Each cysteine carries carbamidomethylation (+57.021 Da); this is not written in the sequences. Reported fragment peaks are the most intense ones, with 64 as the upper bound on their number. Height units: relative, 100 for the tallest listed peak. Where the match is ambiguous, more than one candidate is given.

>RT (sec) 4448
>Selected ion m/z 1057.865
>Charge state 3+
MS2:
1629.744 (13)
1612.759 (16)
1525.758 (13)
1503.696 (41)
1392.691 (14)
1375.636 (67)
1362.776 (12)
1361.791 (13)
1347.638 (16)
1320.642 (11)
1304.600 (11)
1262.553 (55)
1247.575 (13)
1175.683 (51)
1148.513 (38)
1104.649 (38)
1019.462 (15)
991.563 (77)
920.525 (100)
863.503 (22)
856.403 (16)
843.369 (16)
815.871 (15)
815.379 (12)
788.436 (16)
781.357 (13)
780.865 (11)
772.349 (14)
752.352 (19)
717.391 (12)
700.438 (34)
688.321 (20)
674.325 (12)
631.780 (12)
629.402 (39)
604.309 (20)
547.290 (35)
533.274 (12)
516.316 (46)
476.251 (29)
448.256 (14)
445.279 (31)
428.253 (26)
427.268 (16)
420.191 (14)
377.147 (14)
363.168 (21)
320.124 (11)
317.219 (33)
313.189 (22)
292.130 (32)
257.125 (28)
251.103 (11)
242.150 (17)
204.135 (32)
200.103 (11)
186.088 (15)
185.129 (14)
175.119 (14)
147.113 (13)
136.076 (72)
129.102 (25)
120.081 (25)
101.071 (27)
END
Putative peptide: AGQYLADHYENLQGSYSVAIAGYALAQLGK
Estimated confidence: confident, 99%
PTMs: none
Backbone bonds with an ion: 24 of 29
Fragment matches:
mz,ion
101.071,a2
129.102,y1-H2O
136.076,imm(Y)
147.113,y1
185.129,int(LA)
186.088,int(GQ)
200.103,int(AQ)
204.135,y2
242.150,int(LQ)
251.103,int(SY)
257.125,b3
292.130,int(QY)
313.189,int(LAQ)
317.219,y3
363.168,int(AGYA)
420.191,b4
427.268,y4-H2O
428.253,y4-NH3
445.279,y4
476.251,int(QYLA)
516.316,y5
533.274,b5
604.309,b6
629.402,y6
631.780,b11++
688.321,b12++
700.438,y7
752.352,b13++
772.349,b14-NH3++
780.865,b14++
815.379,b15-H2O++
815.871,b15-NH3++
856.403,b8
863.503,y8
920.525,y9
991.563,y10
1019.462,b9
1104.649,y11
1148.513,b10
1175.683,y12
1262.553,b11
1347.638,a12
1361.791,y14
1375.636,b12
1503.696,b13
1629.744,b15-H2O

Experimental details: Species sampled: Zalophus californianus. Sample details: material: plasma, undepleted. Enzyme used for proteolysis: trypsin. The mass spectrometer was Orbitrap Fusion Lumos.